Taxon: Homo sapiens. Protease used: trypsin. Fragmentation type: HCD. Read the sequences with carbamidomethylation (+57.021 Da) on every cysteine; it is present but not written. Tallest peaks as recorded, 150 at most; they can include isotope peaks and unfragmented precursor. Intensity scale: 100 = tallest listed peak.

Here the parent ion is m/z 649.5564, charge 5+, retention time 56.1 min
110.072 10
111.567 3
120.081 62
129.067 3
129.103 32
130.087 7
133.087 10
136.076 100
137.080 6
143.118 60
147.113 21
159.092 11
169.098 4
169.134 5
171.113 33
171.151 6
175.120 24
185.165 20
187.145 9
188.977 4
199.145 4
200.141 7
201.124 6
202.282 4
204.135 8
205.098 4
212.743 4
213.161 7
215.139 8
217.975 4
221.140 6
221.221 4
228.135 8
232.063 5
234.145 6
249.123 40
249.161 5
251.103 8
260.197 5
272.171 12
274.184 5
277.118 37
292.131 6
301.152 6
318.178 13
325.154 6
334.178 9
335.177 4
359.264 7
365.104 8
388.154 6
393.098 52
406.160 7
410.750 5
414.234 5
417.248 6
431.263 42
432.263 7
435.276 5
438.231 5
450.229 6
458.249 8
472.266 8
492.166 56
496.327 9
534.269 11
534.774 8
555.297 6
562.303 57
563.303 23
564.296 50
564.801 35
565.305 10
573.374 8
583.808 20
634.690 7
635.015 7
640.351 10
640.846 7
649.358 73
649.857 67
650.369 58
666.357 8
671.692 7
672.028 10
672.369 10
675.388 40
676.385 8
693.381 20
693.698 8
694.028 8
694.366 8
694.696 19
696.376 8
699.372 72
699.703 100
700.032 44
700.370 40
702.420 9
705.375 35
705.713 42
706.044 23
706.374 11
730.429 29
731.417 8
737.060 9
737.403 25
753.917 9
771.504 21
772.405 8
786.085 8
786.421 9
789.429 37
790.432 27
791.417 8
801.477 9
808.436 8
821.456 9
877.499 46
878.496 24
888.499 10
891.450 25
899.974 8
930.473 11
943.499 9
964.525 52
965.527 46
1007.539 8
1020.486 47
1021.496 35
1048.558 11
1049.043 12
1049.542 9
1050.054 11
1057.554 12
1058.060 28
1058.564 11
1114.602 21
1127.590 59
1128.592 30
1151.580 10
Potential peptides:
1) KGIYSFSFHVIKVYQSQTIQVNLMLNGK isolated at M+1	about even, 55%
2) KGIYSFSFHVIKVYQ(+0.98)SQTIQVNLMLNGK	less likely, 30%
3) none of these	less likely, 15%
Either deamidation, or the instrument picked a heavier isotope.
Protein match: Cerebellin-4 (CBLN4, Q9NTU7)
Protein positions: 117-144
Protein's organism: Homo sapiens
Fragment annotation (first sequence): 136.08: imm. Y, 649.36: parent(5+), 120.08: imm. F, 562.30: y5, 431.26: y4, 705.71: b18(3+) M+1, 675.39: y6, 789.43: y7, 705.38: b18(3+), 129.10: y1-18, 1058.06: b18(2+) M+1, 790.43: y7 M+1, 706.04: b18(3+) M+2, 563.30: y5 M+1, 147.11: y1, 583.81: b10(2+), 318.18: y3, 1057.55: b18(2+), 1049.04: b18-17(2+), 706.37: b18(3+) M+3, 930.47: b8, 1048.56: b18-18(2+), 1058.56: b18(2+) M+2, 534.27: b9(2+), 672.03: b17(3+) M+1, 110.07: imm. H, 672.37: b17(3+) M+2, 640.35: b11(2+), 888.50: y8, 334.18: internal GIY, 1049.54: b18-17(2+) M+1, 772.41: y7-17, 204.14: y2, 696.38: b6, 534.77: b9(2+) M+1, 671.69: b17(3+), 432.26: y4 M+1, 130.09: y1-17, 301.15: y3-17, 137.08: imm. Y M+1, 414.23: y4-17, 169.10: b2-17